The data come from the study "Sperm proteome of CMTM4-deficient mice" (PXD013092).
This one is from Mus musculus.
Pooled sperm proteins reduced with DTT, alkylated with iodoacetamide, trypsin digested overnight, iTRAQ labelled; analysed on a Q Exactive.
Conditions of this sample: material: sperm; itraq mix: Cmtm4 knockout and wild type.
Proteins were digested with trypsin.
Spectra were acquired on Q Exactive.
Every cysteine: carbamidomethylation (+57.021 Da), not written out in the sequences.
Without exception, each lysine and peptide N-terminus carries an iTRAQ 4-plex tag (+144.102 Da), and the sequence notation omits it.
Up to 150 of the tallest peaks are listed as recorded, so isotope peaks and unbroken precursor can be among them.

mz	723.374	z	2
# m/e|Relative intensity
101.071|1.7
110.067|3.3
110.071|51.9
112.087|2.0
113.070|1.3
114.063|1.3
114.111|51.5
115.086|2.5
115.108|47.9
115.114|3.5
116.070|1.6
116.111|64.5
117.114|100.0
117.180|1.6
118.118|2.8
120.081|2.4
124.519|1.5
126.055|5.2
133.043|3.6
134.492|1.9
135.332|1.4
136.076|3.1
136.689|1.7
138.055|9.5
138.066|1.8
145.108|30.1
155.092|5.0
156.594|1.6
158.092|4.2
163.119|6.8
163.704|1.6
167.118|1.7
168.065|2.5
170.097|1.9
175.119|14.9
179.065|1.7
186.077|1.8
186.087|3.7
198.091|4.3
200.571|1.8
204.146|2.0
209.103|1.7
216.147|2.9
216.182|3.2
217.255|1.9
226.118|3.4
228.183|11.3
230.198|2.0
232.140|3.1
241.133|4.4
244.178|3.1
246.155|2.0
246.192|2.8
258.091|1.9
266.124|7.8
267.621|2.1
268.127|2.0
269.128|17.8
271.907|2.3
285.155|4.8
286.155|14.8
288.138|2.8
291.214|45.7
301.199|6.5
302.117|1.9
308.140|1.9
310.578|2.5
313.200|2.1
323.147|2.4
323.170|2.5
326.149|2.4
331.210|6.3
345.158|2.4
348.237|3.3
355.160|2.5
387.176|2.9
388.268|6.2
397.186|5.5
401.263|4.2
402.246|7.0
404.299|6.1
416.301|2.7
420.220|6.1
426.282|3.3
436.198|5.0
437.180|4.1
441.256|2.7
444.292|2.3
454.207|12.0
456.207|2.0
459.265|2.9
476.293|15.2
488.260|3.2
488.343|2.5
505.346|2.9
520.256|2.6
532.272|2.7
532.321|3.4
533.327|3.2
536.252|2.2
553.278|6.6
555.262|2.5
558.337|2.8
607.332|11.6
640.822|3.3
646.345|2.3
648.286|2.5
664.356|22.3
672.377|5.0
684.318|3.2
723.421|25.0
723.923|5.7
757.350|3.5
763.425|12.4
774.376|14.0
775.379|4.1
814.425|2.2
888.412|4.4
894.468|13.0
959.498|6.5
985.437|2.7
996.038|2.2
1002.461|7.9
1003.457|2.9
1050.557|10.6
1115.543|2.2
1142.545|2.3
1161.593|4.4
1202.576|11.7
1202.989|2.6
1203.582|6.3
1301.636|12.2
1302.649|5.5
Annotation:
y1 +R: 175.119
y2 +G: 232.140
y4 +TS: 420.220
y7 +PQE: 774.376
y8 +N: 888.412
y9 +N: 1002.461
y10 +I: 1115.543
y11 +S: 1202.576
b1 +V: 244.178
b2 +S: 331.210
b3 +I: 444.292
b4 +N: 558.337
b5 +N: 672.377
y1-NH3: 158.092
y7-NH3: 757.350
y8-NH3^2+: 436.198
y9-NH3: 985.437
b2-H2O: 313.200
b3-H2O: 426.282
a1: 216.182
a3: 416.301
imm(Q): 101.071
imm(R-NH3): 112.087
whole tag: 145.108
reporter: 114.111
reporter: 115.108
reporter: 115.114
reporter: 116.111
reporter: 117.114
reporter M+1: 118.118
y7 M+1: 775.379
y9 M+1: 1003.457
y11 M+1: 1203.582
Call: VSINNPQETSGR - 0.99
Modified residues: only the fixed ones
Chemical formula: C56[13C]3H100N19[15N]O22
Monoisotopic mass: 1444.7392 Da
From protein: Cation channel sperm-associated targeting subunit tau (C2cd6, A0A5F8MPU3)
Residues: 11-22
Stretches of unproven order: P6-E8, T9-S10